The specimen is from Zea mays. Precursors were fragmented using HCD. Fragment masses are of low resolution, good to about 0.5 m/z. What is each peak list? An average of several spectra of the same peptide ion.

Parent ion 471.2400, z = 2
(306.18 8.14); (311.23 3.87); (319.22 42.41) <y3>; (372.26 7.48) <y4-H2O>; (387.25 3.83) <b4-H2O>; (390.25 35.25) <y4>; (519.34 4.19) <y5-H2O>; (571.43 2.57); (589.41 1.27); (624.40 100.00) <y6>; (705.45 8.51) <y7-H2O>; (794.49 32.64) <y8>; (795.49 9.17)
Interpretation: FAVSFADGK [99%]
Modified residues: none; Explained intensity: 90%; Backbone bonds with an ion: 4 of 8; Residues the ladder does not order: A2-V3, S4-F5, D7-K9